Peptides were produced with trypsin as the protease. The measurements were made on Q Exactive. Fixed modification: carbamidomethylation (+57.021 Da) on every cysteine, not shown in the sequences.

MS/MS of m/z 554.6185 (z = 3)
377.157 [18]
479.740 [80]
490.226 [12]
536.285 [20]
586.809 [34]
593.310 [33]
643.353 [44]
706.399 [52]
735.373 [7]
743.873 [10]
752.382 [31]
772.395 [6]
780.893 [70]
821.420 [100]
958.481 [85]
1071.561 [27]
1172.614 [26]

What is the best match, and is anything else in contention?
TGW[+31.9898]LTLHDLDGVFR (0.90)

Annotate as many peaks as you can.
y7+ at 821.420, y8+ at 958.481, y8++ at 479.740, y13++ at 780.893, y6+ at 706.399, y11++ at 643.353, y10++ at 586.809, y5+ at 593.310, y12++ at 752.382, y9+ at 1071.561, y10+ at 1172.614, y9++ at 536.285, b4+ at 490.226, y12-NH3++ at 743.873, y13-NH3++ at 772.395

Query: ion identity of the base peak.
The ion y7+ gives the peak at m/z 821.420; it corresponds to the last 7 residues (DLDGVFR), charge 1+.

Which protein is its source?
Cystine lyase CORI3 (CORI3, Q9SUR6), residues 254 to 267 (shared; other genes: 1).

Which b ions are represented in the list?
b4.